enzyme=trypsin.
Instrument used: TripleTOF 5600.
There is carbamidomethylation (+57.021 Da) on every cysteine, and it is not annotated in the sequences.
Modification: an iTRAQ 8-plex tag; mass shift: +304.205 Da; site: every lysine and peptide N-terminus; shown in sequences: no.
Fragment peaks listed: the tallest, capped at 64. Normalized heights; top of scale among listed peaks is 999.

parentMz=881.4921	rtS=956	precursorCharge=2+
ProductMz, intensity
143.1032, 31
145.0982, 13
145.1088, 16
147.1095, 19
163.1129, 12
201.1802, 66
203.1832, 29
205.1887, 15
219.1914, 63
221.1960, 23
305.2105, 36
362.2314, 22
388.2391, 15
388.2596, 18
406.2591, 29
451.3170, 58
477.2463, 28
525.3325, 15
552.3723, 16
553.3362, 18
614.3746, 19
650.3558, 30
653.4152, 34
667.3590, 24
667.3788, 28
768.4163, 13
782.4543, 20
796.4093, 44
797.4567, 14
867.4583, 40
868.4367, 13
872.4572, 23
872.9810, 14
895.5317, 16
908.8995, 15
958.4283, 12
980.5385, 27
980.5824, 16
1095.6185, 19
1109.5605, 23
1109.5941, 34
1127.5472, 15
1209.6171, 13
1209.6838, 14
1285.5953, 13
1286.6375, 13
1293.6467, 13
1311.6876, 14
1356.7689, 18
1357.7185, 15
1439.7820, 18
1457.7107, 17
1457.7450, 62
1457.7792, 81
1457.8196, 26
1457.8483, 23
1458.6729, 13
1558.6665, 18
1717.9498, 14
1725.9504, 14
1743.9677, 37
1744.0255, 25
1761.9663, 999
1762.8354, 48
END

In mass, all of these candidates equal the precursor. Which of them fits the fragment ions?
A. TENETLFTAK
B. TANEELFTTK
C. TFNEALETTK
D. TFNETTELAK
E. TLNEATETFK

C; TFNEALETTK. The number of matched b and y ions is 3 for A, 6 for B, 15 for C, 9 for D and 3 for E.

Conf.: 99%
Peak annotations: 451.3170 [y1] | 552.3723 [y2] | 653.4152 [y3] | 782.4543 [y4] | 895.5317 [y5] | 1095.6185 [y7] | 1209.6838 [y8] | 406.2591 [b1] | 553.3362 [b2] | 667.3788 [b3] | 796.4093 [b4] | 867.4583 [b5] | 980.5385 [b6] | 1109.5941 [b7] | 1311.6876 [b9] | 650.3558 [b3-NH3] | 1293.6467 [b9-H2O] | 525.3325 [a2] | 768.4163 [a4] | 872.9810 [precursor-NH3²⁺]